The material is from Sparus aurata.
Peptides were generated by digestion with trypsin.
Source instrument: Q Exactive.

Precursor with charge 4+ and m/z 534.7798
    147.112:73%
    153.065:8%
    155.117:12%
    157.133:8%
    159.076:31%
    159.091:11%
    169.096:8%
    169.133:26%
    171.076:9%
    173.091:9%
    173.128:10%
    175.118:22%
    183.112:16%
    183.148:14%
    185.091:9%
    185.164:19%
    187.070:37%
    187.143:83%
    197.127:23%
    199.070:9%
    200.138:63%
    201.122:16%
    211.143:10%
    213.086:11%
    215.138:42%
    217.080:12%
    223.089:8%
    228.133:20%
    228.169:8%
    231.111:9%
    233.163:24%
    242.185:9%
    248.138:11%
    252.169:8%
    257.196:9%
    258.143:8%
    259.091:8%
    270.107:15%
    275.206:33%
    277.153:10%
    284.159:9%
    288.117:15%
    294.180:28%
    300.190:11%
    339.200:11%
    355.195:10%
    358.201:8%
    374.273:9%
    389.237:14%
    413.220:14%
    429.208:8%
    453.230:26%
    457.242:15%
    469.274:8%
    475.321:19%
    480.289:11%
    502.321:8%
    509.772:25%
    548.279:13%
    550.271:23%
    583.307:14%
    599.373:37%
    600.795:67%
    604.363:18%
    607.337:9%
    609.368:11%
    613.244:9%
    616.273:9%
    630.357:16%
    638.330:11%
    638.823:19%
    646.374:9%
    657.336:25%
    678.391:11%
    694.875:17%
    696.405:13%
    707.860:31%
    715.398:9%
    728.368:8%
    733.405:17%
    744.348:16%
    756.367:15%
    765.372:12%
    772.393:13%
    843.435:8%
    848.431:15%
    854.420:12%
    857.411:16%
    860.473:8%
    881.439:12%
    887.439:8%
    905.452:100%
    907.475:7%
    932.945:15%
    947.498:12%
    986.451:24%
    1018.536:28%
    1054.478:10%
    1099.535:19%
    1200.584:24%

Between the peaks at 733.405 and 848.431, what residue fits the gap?
The interval measures 115.026 and matches aspartate (D), residue mass 115.027.

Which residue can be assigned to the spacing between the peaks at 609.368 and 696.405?
A difference of 87.037 is observed; it matches serine (S), residue mass 87.032.

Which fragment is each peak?
905.45 y8
147.11 y1
200.14 a2
275.21 y2
1018.54 y9
453.23 y8++
509.77 y9++
228.13 b2
638.82 y11-NH3++
475.32 y4
604.36 y5
733.41 y6
848.43 y7
583.31 y10++
413.22 b8-H2O++
696.41 b7
609.37 b6
638.33 y11-H2O++
678.39 b7-H2O
339.20 b3-NH3
374.27 y3
616.27 int PVGSM(ox)Q
715.40 y6-H2O
257.20 y2-H2O
887.44 y8-H2O
843.44 b8
358.20 y6-H2O++

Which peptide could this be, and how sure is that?
NLKPVGSM(ox)QFLGDEETVKK
Est. probability: 0.99

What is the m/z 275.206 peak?
Peak m/z 275.206 -> y2: the last 2 residues (KK), charge 1+.

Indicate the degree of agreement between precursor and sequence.
Error -1.5 ppm vs. calculated m/z 534.7806.

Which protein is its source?
Phosphoglycerate mutase (pgam1b, A0A671TEY4), residues 223 to 241.

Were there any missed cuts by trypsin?
Cleavage was missed after K18, for a total of 1.